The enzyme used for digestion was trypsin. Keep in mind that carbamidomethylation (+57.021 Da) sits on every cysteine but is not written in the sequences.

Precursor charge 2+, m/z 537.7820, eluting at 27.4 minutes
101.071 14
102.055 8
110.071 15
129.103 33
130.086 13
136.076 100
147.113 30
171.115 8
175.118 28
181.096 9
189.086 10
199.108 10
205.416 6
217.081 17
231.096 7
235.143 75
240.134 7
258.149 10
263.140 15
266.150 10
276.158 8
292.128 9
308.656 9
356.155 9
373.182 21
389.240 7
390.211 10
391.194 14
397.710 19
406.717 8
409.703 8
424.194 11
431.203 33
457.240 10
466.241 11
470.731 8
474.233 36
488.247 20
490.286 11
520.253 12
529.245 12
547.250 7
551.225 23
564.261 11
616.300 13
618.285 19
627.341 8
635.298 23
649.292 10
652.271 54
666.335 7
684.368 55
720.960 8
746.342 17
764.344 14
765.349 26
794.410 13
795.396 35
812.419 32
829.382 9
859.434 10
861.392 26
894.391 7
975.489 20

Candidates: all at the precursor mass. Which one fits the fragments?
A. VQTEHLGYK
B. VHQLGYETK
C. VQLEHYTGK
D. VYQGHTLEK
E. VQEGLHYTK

Answer: D (VYQGHTLEK). Series b and y, matched ions: 3 for A, 3 for B, 3 for C, 12 for D and 3 for E.

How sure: 99%
Fragment assignments: 147.113 [y1] | 276.158 [y2] | 389.240 [y3] | 490.286 [y4] | 627.341 [y5] | 684.368 [y6] | 812.419 [y7] | 406.717 [y7^2] | 975.489 [y8] | 488.247 [y8^2] | 263.140 [b2] | 391.194 [b3] | 129.103 [y1-18] | 130.086 [y1-17] | 258.149 [y2-18] | 794.410 [y7-18] | 795.396 [y7-17] | 397.710 [y7-18^2] | 373.182 [b3-18] | 235.143 [a2] | 292.128 [int YQ] | 424.194 [int QGHT] | 101.071 [imm(Q)] | 102.055 [imm(E)] | 110.071 [imm(H)] | 136.076 [imm(Y)]